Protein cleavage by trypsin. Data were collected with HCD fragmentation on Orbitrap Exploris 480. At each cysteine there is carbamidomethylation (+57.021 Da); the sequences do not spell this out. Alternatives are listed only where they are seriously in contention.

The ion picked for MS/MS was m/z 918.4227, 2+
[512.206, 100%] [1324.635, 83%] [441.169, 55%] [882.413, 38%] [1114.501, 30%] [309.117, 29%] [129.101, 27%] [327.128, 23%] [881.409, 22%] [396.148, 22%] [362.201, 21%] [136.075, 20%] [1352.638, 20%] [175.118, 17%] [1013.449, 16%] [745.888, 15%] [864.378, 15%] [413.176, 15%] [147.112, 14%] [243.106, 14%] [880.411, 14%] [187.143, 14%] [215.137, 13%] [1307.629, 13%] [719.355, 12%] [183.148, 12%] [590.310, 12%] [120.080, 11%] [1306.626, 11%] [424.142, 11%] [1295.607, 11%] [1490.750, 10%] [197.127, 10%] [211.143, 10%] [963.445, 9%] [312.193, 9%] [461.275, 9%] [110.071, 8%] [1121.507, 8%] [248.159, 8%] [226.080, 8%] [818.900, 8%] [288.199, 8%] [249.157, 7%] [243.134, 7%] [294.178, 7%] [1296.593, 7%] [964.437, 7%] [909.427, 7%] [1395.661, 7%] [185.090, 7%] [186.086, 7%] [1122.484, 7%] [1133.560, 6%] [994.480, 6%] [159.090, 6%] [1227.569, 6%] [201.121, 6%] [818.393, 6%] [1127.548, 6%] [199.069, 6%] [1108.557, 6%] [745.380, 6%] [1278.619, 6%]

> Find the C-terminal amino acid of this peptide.
Lysine, i.e. K.

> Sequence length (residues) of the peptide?
16 residues long.

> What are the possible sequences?
- (pyro)-QSQNAPLTMYEEVNTK - high

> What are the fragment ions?
129.101 (y1-H2O), 136.075 (imm. Y), 147.112 (y1), 183.148 (internal-PL-CO), 186.086 (internal-NA), 187.143 (internal-LT-CO), 197.127 (internal-LT-H2O), 199.069 (b2), 211.143 (internal-PL), 215.137 (internal-LT), 243.106 (internal-QN), 248.159 (y2), 309.117 (b3-H2O), 327.128 (b3), 362.201 (y3), 413.176 (a4), 424.142 (b4-NH3), 441.169 (b4), 461.275 (y4), 512.206 (b5), 590.310 (y5), 719.355 (y6), 882.413 (y7), 909.427 (precursor-H2O²⁺), 1013.449 (y8), 1114.501 (y9), 1227.569 (y10), 1306.626 (y11-H2O), 1307.629 (y11-H2O+i), 1324.635 (y11), 1395.661 (y12)

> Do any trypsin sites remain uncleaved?
No, none.